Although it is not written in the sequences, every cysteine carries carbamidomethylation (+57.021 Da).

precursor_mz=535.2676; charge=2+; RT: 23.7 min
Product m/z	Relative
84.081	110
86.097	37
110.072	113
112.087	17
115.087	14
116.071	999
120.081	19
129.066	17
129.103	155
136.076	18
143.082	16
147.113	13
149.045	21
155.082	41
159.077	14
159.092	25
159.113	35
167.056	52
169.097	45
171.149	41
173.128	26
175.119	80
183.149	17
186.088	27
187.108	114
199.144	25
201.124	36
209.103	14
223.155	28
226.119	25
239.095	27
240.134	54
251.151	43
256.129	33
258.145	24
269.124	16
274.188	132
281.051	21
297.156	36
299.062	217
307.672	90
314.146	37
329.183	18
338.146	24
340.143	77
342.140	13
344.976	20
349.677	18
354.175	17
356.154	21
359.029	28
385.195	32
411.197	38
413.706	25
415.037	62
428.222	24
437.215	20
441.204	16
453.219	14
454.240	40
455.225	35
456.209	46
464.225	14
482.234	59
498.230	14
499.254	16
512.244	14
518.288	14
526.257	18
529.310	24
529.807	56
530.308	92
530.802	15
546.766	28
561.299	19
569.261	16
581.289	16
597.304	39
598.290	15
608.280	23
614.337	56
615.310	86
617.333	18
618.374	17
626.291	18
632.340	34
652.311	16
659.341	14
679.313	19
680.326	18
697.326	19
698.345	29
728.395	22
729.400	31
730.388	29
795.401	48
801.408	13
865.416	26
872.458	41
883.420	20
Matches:
#1 VSAAGSPAGAGGAP, probability 99%
Molecular formula: C44H72N14O17
Calculated monoisotopic mass: 1068.5200 Da
Cleavages seen: 7 of 13
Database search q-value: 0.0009
Protein match: Methionyl-tRNA formyltransferase (fmt, Q0RF89)
Location: 318-331
Protein's organism: Frankia alni
Precursor neutral mass: 1068.521 Da
Order not shown by the fragments: V1-S2, G5-S6, P7-G9, A10-G12
Labelled peaks:
m/z 116.071: y1
m/z 159.113: a2
m/z 169.097: b2-H2O
m/z 186.088: int. GAG
m/z 187.108: b2
m/z 226.119: y3-H2O
m/z 240.134: b3-H2O
m/z 256.129: int. SPA
m/z 258.145: b3
m/z 297.156: int. PAGA
m/z 329.183: b4
m/z 354.175: int. PAGAG
m/z 411.197: int. PAGAGG
m/z 455.225: b6-H2O
m/z 526.257: precursor-H2O 2+
m/z 597.304: y8
m/z 680.326: b9-H2O
m/z 698.345: b9
m/z 865.416: b12-H2O
m/z 883.420: b12

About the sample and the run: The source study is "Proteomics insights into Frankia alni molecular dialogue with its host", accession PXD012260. In terms of species, the sample is from Frankia alni ACN14a. The digesting enzyme was trypsin. Spectra from Q Exactive.